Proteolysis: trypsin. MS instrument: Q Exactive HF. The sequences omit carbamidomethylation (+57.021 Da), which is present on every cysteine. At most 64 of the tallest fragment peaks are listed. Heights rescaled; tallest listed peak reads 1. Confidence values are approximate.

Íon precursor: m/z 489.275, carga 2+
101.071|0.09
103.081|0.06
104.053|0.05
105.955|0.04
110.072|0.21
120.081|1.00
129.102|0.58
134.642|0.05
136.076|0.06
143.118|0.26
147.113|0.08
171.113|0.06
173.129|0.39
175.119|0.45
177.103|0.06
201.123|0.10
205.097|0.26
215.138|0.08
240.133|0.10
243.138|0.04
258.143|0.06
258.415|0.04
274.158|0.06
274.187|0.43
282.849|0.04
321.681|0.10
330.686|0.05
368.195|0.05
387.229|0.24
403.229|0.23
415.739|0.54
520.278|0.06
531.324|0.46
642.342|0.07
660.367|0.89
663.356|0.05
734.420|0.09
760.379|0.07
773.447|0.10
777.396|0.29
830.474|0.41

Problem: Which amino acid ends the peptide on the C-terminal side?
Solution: R = arginine.

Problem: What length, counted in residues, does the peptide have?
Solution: The peptide has 8 residues.

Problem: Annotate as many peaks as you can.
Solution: immonium F 120.081, internal-GI-CO 143.118, internal-GI 171.113, y1 175.119, a2 177.103, b2 205.097, internal-EK-H2O 240.133, internal-EK 258.143, y2 274.187, y5-H2O²⁺ 321.681, y5²⁺ 330.686, y6²⁺ 387.229, y3 403.229, y7²⁺ 415.739, y4 531.324, y5 660.367, y6 773.447, y7 830.474

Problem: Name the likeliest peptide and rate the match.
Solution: FGIEKEVR (prob. 99%)

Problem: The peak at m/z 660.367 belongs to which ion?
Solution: Peak at m/z 660.367, assigned y5: the last 5 residues (EKEVR), charge 1+.

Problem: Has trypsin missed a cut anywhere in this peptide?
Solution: Count: 1. Location: after K5.

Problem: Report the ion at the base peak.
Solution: You are looking at immonium F at m/z 120.081, which corresponds to the immonium ion of phenylalanine.